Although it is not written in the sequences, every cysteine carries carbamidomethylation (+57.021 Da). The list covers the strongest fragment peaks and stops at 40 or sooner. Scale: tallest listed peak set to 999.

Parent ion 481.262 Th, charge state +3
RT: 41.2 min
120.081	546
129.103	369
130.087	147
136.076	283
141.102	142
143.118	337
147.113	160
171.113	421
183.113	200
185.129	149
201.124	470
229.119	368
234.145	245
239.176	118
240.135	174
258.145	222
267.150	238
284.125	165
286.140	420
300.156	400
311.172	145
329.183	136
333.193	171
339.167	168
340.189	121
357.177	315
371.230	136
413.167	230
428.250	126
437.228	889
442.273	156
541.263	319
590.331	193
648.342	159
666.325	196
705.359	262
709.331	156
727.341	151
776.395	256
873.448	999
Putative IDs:
#1 LGN(deam)LAVPADEKWK | 99%
Molecular formula: C66H104N16O20
Explained intensity: 70%
Cleavages seen: 8 of 12
Protein match: Alsin (ALS2, Q96Q42)
What each peak is: y1 at 147.113, y2 at 333.193, y4 at 590.331, y5 at 705.359, y6 at 776.395, y7 at 873.448, y7(2+) at 437.228, b2 at 171.113, b3 at 286.140, b12(2+) at 648.342, y1-H2O at 129.103, y1-NH3 at 130.087, a2 at 143.118, a3 at 258.145, int(LA) at 185.129, int(N(deam)L-CO) at 201.124, int(N(deam)L) at 229.119, int(PAD) at 284.125, int(N(deam)LA) at 300.156, int(GN(deam)LA) at 357.177, int(PADE) at 413.167, int(PADEK) at 541.263, int(PADEKW) at 727.341

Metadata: In terms of species, the sample is from Homo sapiens. Cleavage enzyme: trypsin. Peptide fragmentation: HCD.